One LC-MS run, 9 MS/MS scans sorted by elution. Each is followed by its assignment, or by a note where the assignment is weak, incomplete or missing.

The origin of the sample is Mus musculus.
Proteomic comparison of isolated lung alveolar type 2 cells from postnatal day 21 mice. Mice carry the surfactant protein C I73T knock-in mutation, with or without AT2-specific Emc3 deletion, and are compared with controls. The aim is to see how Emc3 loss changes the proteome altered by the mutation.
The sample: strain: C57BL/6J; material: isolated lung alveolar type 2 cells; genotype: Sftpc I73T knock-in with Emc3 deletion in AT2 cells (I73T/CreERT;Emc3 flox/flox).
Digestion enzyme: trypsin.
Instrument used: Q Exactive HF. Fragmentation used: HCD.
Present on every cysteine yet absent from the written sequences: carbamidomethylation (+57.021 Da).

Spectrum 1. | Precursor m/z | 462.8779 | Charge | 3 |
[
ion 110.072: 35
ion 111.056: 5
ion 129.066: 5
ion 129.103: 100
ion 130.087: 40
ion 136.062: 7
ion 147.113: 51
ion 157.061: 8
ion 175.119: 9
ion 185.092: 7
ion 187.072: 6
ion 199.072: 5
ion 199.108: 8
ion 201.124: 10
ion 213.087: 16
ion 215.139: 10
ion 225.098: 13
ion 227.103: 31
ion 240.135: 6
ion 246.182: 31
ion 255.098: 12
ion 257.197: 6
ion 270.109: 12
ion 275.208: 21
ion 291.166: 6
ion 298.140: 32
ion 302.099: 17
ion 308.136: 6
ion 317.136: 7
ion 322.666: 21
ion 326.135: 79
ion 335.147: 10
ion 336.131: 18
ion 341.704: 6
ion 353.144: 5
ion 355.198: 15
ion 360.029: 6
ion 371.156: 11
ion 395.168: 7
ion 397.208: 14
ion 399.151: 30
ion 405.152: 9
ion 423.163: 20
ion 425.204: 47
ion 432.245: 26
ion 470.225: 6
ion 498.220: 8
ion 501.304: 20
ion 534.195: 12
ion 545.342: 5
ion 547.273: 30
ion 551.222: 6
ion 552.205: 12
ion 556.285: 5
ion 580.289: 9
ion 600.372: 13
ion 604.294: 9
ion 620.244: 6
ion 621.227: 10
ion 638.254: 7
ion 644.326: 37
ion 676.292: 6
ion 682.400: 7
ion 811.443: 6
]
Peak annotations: y1 147.11, y2 246.18, y4 432.25, y5 547.27, y6 644.33, y6++ 322.67, y1-H2O 129.10, y1-NH3 130.09, b2-NH3 199.07, b3-H2O 335.15, b3-NH3 336.13, b4-NH3 423.16, b5-H2O 551.22, b5-NH3 552.21, b6-H2O 638.25, int. PDG 270.11, int. DGE 302.10, int. PDGE 399.15, int. PDGEV 498.22, imm. H 110.07
Possible sequences: {"QSHSESSPDGEVK": "very likely, 90%"}
Calculated mass: 1385.6059 Da

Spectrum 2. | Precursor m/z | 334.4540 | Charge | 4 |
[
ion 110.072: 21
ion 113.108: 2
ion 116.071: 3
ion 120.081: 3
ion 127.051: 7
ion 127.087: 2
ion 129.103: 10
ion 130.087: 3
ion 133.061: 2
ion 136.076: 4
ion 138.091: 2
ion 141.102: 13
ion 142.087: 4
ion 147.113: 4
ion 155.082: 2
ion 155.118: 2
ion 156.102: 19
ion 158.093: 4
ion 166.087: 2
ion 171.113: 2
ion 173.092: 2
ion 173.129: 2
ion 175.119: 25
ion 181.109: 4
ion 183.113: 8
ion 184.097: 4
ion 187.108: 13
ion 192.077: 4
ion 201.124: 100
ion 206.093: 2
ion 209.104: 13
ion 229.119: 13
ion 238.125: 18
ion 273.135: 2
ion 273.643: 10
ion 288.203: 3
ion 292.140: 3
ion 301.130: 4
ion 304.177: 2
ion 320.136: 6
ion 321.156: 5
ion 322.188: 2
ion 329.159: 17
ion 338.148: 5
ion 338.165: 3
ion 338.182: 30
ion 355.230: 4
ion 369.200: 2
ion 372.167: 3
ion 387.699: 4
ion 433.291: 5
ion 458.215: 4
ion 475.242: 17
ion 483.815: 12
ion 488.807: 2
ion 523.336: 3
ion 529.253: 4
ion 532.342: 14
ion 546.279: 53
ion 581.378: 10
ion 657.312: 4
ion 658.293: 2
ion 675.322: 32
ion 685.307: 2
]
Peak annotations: y1 175.12, y2 288.20, y5 581.38, y7++ 433.29, y8++ 483.82, y9++ 532.34, y9+++ 355.23, y1-NH3 158.09, y9-H2O++ 523.34, b7-NH3++ 369.20
Possible sequences: {"GDVPTKRPPVLR": "very likely, 90%"}
Calculated mass: 1333.7830 Da

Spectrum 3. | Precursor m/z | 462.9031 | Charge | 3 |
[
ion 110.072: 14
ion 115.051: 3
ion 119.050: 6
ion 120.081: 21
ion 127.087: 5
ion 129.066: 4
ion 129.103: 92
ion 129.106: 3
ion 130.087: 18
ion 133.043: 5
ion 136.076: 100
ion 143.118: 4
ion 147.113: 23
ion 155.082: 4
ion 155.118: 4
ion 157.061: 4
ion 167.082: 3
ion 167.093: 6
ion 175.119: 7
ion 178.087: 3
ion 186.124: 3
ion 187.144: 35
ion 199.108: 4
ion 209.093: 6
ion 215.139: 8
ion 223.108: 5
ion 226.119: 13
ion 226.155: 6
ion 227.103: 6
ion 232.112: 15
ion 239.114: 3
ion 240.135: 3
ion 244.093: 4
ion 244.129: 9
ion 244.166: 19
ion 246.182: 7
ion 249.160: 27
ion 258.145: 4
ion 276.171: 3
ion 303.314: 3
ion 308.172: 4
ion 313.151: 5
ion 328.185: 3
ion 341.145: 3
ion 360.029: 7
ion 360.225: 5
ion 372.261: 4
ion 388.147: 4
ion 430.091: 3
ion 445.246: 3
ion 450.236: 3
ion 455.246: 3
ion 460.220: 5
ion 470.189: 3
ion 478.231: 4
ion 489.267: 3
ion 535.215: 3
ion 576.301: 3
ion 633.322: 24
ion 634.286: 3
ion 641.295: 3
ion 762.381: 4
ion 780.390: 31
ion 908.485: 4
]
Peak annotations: y1 147.11, y2 246.18, y3 360.23, y4 489.27, y5 576.30, y6 633.32, y7 780.39, y8 908.49, y1-H2O 129.10, y1-NH3 130.09, y7-H2O 762.38, a2 249.16, int. EN 244.09, int. DK 244.13, int. KF 276.17, int. GSEN 388.15, int. SDKF 478.23, imm. F 120.08, imm. Y 136.08
Possible sequences: {"LYSDKFGSENVK": "near certain, 99%"}
Calculated mass: 1385.6827 Da

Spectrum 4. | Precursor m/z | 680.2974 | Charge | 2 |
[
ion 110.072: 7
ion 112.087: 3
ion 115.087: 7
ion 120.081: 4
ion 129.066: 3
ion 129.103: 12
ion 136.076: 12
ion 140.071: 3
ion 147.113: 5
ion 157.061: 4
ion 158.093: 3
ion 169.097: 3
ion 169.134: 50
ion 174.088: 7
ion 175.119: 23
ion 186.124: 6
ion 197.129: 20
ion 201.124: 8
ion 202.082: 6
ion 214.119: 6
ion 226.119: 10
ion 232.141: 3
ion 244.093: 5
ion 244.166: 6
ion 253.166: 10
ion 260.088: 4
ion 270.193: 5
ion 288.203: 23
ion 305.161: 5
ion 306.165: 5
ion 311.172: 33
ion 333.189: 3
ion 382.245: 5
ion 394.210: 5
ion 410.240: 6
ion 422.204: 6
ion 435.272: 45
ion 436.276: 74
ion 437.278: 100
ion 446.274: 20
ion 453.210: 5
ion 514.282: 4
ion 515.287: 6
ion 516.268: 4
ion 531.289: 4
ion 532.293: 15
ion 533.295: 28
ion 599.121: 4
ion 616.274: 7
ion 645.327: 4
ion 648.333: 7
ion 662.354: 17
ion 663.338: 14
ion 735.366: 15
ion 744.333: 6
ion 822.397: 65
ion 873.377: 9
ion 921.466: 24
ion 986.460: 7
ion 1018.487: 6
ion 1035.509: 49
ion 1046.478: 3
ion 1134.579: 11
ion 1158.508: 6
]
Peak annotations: y1 175.12, y3 453.21, y4 616.27, y5 744.33, y6 873.38, y7 986.46, y9 1158.51, b2 202.08, y1-NH3 158.09, a2 174.09, imm. R-NH3 112.09, imm. Y 136.08
Possible sequences: {"NSGDLEQYYDR": "very likely, 90%"}
Calculated mass: 1358.5739 Da
Another precursor seems to contribute: GAPVNVSSSDLTGR, 2+, precursor 680.35. Ions: b2 129.07, b3 226.12, y2 232.14, y3 333.19, y4 446.27, y6 648.33, y7 735.37, y8 822.40, y9 921.47, y10 1035.51, y11 1134.58

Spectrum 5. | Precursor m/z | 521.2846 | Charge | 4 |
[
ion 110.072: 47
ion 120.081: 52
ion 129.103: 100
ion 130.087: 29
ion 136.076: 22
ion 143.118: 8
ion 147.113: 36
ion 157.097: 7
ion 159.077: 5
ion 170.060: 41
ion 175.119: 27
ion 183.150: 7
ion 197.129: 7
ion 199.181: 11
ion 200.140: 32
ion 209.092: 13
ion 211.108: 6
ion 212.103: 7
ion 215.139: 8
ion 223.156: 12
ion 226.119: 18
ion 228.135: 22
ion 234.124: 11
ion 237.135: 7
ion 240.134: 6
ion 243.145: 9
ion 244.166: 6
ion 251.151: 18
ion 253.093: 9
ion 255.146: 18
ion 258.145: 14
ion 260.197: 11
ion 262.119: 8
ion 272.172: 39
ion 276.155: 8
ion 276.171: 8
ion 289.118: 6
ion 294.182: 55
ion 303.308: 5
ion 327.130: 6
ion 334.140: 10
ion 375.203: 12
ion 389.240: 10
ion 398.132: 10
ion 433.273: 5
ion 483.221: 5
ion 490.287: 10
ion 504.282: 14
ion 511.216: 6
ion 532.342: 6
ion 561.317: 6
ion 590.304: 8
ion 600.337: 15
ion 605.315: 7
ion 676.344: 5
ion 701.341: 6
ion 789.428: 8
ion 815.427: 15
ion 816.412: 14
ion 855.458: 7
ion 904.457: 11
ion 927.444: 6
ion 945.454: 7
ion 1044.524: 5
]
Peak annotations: y1 147.11, y2 276.16, y3 389.24, y4 490.29, y5 605.32, y7 816.41, y8 945.45, y9 1044.52, b2 157.10, b6 600.34, y1-NH3 130.09, y2-H2O 258.15, y4-NH3++ 237.14, y6-H2O 701.34, y8-H2O 927.44, a2 129.10, int. PND 327.13
Possible sequences: {"VGIKDSPVNKVEPNDTLEK": "near certain, 99%"}
Calculated mass: 2081.1004 Da

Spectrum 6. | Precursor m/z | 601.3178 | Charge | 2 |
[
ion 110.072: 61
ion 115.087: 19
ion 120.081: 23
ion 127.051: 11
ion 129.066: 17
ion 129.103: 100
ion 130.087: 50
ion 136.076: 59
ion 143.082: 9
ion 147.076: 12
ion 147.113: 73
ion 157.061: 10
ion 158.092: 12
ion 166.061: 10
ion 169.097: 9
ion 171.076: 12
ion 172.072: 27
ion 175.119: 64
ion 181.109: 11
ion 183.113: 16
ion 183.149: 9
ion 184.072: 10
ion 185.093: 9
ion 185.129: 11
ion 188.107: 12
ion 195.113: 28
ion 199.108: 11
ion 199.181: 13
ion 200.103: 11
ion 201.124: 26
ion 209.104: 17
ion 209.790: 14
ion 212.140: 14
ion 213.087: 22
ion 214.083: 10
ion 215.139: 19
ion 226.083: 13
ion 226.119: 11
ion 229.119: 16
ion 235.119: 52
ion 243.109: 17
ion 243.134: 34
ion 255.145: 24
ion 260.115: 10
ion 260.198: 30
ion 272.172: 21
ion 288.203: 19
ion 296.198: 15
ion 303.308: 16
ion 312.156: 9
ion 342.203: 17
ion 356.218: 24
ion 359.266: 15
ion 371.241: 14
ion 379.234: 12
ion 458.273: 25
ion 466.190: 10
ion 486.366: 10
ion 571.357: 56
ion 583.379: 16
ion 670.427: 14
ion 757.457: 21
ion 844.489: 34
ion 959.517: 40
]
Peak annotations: y1 175.12, y2 272.17, y3 371.24, y4 458.27, y5 571.36, y6 670.43, y7 757.46, y7++ 379.23, y8 844.49, y9 959.52, b2 172.07, b3 243.11, y1-NH3 158.09, y2-NH3 255.15, b3-NH3 226.08
Possible sequences: {"NGADSSVLSVPR": "very likely, 90%"}
Calculated mass: 1200.6099 Da

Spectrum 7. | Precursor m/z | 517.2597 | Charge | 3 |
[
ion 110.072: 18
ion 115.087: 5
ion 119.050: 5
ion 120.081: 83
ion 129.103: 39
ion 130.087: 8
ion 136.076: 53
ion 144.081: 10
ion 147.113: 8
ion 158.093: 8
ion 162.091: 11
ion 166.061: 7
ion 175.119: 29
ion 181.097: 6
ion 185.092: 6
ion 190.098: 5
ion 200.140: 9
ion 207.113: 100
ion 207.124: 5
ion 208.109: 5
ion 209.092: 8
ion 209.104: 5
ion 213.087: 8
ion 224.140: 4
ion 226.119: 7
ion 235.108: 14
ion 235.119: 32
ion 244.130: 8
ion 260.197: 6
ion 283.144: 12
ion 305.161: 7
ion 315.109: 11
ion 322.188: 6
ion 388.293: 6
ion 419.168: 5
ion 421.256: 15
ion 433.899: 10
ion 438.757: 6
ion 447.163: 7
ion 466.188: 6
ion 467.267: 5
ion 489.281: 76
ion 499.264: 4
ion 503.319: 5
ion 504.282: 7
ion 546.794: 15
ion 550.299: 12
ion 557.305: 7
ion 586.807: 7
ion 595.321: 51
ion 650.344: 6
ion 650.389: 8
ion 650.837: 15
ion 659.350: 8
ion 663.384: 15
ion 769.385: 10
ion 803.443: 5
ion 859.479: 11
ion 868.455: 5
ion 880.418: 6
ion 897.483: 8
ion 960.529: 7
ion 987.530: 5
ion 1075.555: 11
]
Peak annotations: y1 147.11, y5 499.26, y9 897.48, y1-H2O 129.10, y1-NH3 130.09, a2 283.14, imm. H 110.07, imm. F 120.08, imm. Y 136.08
Possible sequences: {"YFNIDPSLTHASGK": "toss-up, 60%"}

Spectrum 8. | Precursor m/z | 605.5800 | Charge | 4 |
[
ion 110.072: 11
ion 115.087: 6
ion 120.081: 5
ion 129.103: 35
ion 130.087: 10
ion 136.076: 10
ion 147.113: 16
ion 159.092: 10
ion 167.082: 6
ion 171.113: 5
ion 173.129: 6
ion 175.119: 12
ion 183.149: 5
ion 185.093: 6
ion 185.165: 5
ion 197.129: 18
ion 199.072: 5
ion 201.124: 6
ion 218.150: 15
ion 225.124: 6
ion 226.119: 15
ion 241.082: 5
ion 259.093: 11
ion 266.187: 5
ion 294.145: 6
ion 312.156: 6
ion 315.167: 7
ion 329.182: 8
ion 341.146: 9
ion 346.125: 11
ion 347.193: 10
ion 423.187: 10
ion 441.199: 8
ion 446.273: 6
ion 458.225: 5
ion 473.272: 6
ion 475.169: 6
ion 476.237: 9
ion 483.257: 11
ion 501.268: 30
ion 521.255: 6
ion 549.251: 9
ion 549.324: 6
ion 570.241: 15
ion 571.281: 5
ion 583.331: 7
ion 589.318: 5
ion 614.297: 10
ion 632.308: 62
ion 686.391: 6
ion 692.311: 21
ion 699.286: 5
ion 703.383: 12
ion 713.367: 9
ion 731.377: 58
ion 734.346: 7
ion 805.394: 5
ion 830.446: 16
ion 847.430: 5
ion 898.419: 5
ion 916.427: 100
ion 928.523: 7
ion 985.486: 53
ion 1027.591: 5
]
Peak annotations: y1 147.11, y5 549.32, y6 686.39, y8 928.52, y9 1027.59, b2 171.11, y1-H2O 129.10, y1-NH3 130.09, b3-H2O 266.19, imm. H 110.07
Possible sequences: {"LGLPQDQDDPSLLVNKHTSTLK": "very likely, 90%"}
Calculated mass: 2418.2755 Da

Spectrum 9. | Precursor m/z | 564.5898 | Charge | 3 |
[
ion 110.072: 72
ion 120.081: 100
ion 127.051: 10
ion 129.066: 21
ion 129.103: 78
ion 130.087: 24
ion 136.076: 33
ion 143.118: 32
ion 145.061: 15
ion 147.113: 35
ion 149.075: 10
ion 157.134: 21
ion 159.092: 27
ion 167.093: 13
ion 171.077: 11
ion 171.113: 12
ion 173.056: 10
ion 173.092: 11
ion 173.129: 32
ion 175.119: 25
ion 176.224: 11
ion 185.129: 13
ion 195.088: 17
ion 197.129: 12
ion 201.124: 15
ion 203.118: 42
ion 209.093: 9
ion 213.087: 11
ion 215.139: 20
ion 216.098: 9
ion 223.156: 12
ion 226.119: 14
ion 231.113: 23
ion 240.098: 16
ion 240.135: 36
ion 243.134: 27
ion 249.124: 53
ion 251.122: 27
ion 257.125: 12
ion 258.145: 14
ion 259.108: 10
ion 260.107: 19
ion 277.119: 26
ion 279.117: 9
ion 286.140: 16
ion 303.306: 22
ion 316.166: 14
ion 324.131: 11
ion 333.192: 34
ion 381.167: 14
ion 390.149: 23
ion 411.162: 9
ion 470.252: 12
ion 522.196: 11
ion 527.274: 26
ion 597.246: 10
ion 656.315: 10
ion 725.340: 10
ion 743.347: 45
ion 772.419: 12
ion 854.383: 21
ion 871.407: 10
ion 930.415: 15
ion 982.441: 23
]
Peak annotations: y1 147.11, y2 333.19, y3 470.25, y4 527.27, y5 656.32, y6 743.35, y7 871.41, b2 173.06, b3 286.14, y1-H2O 129.10, y1-NH3 130.09, y2-NH3 316.17, y6-H2O 725.34, y7-NH3 854.38, y8-NH3 982.44, a2 145.06, a3 258.15, int. EGH 324.13, int. GHW 381.17, int. SEGH 411.16, imm. H 110.07, imm. F 120.08, imm. W 159.09
Possible sequences: {"DGLEFMQQSEGHWK": "near certain, 99%"}
Calculated mass: 1690.7410 Da